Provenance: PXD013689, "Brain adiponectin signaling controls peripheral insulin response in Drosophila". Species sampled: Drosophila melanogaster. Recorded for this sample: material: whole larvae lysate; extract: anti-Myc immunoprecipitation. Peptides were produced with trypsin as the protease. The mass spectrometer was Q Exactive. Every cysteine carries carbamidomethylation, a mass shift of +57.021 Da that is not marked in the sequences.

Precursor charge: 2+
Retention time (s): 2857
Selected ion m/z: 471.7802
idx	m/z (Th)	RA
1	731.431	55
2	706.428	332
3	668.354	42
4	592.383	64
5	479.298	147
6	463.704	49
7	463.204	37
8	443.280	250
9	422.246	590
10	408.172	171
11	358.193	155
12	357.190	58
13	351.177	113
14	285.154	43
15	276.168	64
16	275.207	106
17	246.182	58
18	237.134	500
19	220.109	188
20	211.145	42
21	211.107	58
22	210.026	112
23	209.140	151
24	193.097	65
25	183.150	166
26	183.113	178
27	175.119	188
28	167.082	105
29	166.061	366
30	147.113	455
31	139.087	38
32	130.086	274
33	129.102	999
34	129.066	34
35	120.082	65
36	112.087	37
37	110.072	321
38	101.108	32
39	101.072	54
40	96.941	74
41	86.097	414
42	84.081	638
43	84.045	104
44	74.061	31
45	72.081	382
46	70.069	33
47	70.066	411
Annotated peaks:
147.11,y1 +K
275.21,y2 +K
479.30,y4 +GF
592.38,y5 +I
706.43,y6 +N
422.25,y7++ +H
237.13,b2 +VH
351.18,b3 +N
668.35,b6 +IGF
129.10,y1-H2O
130.09,y1-NH3
209.14,a2
276.17,internal-FK
285.15,internal-NIG
72.08,imm(V)
84.08,imm(K-NH3)
86.10,imm(L/I)
101.11,imm(K)
110.07,imm(H)
120.08,imm(F)
Potential peptides:
* VHNIGFKK [very high, 99%]
Theoretical neutral mass: 941.5447 Da
Precursor error: +1.2 ppm
Share of listed intensity explained: 65%
Bonds covered: 6 of 7
Source protein: Large ribosomal subunit protein eL31 (RpL31, Q9V597)
Location: 30-37
Species: Drosophila melanogaster
Observed mass: 941.546 Da